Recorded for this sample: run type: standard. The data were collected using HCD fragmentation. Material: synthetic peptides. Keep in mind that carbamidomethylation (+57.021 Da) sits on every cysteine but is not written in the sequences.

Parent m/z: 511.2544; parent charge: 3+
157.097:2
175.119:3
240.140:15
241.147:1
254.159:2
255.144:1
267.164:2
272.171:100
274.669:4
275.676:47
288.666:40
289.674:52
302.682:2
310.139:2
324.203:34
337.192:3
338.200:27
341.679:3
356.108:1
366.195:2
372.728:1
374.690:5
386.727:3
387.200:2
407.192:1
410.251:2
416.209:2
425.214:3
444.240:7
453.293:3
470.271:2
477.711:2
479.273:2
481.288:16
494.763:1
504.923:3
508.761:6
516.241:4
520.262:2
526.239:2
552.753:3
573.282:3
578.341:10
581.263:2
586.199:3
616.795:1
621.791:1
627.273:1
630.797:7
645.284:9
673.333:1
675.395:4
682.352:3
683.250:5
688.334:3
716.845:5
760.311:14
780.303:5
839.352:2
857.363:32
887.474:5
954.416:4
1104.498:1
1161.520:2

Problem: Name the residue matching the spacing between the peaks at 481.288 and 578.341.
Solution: Measured gap 97.053 versus residue mass 97.053: a match to proline (P).

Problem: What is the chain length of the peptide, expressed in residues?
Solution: Residue count: 14.

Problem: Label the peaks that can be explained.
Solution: 175.119 = y1+ +R; 272.171 = y2+ +P; 387.200 = y3+ +D; 516.241 = y4+ +E; 645.284 = y5+ +E; 760.311 = y6+ +D; 857.363 = y7+ +P; 954.416 = y8+ +P; 477.711 = y8++; 526.239 = y9++ +P; 688.334 = y12++ +PRA; 716.845 = y13++ +G; 157.097 = b2+ +VG; 410.251 = b4+ +PR; 481.288 = b5+ +A; 241.147 = b5++; 578.341 = b6+ +P; 289.674 = b6++; 675.395 = b7+ +P; 338.200 = b7++; 386.727 = b8++ +P; 887.474 = b9+ +D; 444.240 = b9++; 508.761 = b10++ +E; 573.282 = b11++ +E; 630.797 = b12++ +D; 254.159 = y2-H2O+; 255.144 = y2-NH3+; 627.273 = y5-H2O+; 839.352 = y7-H2O+; 1104.498 = y10-H2O+; 552.753 = y10-H2O++; 621.791 = b12-H2O++; 453.293 = a5+; 310.139 = internal PPD; 407.192 = internal PPPD; 586.199 = internal PDEED; 683.250 = internal PPDEED

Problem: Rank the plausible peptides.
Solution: VGPRAPPPDEEDPR (prob. 0.99)

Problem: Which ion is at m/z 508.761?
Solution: m/z: 508.761 | Ion: b10++ | Description: the first 10 residues (VGPRAPPPDE), charge 2+

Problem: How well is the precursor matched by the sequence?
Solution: Against the calculated m/z of 511.2548, the error is -0.8 ppm.

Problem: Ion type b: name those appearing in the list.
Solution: b2, b4, b5, b6, b7, b8, b9, b10, b11 and b12.